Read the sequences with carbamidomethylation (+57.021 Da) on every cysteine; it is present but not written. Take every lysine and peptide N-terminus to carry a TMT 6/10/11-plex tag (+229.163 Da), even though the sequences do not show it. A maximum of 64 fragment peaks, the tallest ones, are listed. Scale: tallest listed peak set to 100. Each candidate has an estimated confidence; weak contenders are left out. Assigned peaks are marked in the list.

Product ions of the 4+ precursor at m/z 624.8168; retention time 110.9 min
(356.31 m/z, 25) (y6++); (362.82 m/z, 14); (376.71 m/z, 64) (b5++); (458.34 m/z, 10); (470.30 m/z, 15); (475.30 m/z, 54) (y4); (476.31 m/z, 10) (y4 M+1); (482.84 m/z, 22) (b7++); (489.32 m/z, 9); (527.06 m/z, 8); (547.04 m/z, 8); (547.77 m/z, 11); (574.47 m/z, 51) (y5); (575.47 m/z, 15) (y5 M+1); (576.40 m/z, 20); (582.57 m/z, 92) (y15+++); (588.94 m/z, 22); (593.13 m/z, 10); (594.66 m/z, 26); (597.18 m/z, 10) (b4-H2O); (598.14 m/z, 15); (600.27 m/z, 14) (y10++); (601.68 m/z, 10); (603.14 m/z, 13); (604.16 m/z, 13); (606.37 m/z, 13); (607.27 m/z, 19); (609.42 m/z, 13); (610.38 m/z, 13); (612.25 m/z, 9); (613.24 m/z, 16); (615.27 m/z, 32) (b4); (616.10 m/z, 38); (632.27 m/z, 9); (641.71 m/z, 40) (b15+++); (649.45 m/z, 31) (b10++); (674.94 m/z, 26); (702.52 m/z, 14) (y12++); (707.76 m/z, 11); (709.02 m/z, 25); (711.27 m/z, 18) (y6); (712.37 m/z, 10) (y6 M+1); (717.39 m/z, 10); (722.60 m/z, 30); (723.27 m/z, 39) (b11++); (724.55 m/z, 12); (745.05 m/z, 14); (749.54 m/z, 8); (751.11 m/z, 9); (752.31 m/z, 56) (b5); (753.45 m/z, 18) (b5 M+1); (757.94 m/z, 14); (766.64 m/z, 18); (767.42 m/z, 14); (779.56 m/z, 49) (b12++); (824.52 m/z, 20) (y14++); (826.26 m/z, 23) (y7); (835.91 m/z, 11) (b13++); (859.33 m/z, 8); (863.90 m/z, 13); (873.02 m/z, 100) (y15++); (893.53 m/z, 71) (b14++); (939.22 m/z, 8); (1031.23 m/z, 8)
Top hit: AQGEHPDEFGFLLDHVQTAR [confident]
Mods: only the fixed ones | Bond coverage: 12 of 19 | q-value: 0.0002 | Source protein: Plexin-A3 (PLXNA3, P51805) | Protein's organism: Homo sapiens

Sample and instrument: The biological material was derived from Homo sapiens. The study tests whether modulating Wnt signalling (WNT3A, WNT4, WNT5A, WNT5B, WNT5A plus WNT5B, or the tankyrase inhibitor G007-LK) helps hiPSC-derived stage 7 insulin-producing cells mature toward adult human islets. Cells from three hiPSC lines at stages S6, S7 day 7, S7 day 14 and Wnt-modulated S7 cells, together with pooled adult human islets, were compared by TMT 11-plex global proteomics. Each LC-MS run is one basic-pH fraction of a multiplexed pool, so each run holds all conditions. Experimental condition: run type: fraction series; material: hiPSC-derived pancreatic endocrine cells and adult pancreatic islets (mixed in TMT pool); extract: basic pH reversed-phase peptide fraction. Digestion protease: trypsin. Data were collected with CID fragmentation on Orbitrap Fusion. Fragment tolerance: 0.5 m/z.